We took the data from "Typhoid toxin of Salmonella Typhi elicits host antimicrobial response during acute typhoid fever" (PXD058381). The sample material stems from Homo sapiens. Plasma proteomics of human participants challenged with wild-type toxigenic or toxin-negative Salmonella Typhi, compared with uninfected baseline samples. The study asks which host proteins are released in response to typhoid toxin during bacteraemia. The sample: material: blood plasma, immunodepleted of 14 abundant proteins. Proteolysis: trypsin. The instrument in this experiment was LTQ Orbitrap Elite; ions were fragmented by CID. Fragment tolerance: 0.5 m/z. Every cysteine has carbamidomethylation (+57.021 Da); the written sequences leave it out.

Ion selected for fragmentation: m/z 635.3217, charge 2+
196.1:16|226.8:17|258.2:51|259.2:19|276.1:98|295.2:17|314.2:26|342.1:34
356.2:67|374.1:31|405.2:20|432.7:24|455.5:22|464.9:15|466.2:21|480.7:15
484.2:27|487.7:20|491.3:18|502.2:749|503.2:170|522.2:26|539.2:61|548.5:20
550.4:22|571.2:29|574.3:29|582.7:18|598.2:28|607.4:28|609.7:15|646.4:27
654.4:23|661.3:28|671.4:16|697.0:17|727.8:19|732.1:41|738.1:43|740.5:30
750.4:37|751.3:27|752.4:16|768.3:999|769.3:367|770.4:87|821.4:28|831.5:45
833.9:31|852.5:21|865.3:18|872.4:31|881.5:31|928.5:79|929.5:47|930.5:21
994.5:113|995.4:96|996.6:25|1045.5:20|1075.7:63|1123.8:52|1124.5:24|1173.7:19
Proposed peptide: PPFPTLDPEEK
Confidence: 0.99
Next best: none in contention
Modifications: none; Elemental formula: C59H88N12O19; Monoisotopic mass: 1268.6289 Da; Precursor error: -0.0 ppm; Bonds covered: 6 of 10; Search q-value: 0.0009; From protein: Afamin (AFM, P43652); Residues: 137-147; Species: Homo sapiens; Observed mass: 1268.629 Da
Fragment assignments: 258.2: y2-H2O | 276.1: y2 | 314.2: a3 | 342.1: b3 | 405.2: y3 | 484.2: y4-H2O | 502.2: y4 | 503.2: y4 M+1 | 522.2: b5-H2O | 740.5: a7 | 750.4: b7-H2O | 768.3: b7 | 769.3: b7 M+1 | 831.5: y7 | 928.5: y8 | 929.5: y8 M+1 | 994.5: b9 | 1075.7: y9